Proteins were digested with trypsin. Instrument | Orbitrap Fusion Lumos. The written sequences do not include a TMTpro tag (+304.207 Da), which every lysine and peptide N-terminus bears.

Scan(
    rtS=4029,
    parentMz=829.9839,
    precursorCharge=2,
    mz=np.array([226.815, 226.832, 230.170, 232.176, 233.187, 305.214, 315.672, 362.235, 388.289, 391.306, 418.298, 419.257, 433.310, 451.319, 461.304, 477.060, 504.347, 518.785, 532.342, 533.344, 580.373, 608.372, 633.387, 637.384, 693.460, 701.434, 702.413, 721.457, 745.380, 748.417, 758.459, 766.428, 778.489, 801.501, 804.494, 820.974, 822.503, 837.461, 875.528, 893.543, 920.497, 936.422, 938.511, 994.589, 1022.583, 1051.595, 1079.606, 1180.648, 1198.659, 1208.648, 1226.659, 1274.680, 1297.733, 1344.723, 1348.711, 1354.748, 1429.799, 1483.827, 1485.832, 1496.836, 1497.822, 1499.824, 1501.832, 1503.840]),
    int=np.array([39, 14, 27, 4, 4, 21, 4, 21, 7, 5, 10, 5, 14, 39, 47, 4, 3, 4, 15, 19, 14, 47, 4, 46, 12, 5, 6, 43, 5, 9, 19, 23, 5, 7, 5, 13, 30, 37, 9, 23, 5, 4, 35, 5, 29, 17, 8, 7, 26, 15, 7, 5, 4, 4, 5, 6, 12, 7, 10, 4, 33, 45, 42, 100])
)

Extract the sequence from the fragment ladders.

Given a precursor m/z of 829.9839 and a charge of 2+, the neutral mass equals 1657.953 Da.

y series (read from the C-terminus; start 19.018, water plus a proton):
y1 451.319: +432.301 = K(+304.21)
y? 637.384: +186.065 = possibly W, or A + D, or E + G
y? 766.428: +129.044 = E
y? 837.461: +71.033 = A
y? 938.511: +101.050 = T
y? 1051.595: +113.084 = L/I
y? 1198.659: +147.064 = F
y? 1297.733: +99.074 = V
From the final y ion to the full peptide (MH+): 361.23 = G with the terminal +304.21

b series, reading in from the N-terminus, initial value a proton (1.007):
b1 362.235: +361.228 = G with the terminal +304.21
b2 461.304: +99.069 = V
b3 608.372: +147.068 = F
b4 721.457: +113.085 = L/I
b5 822.503: +101.046 = T
b6 893.543: +71.040 = A
b7 1022.583: +129.040 = E
b8 1079.606: +57.023 = G
b9 1208.648: +129.042 = E
From the last b ion up to MH+ less water: 432.30 = K(+304.21)

Calculated mass 1657.954 Da; matched peptide GVFLTAEGEK. The masses do not tell L from I, so that choice is not read from the ladders.

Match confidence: 99%
Fragment ions: 305.214 intact tag, 362.235 b1, 433.310 a2, 451.319 y1, 461.304 b2, 608.372 b3, 637.384 y3, 693.460 a4, 721.457 b4, 748.417 y4-H2O, 766.428 y4, 804.494 b5-H2O, 820.974 precursor-H2O 2+, 822.503 b5, 837.461 y5, 875.528 b6-H2O, 893.543 b6, 920.497 y6-H2O, 938.511 y6, 994.589 a7, 1022.583 b7, 1051.595 y7, 1079.606 b8, 1180.648 y8-H2O, 1198.659 y8, 1208.648 b9, 1297.733 y9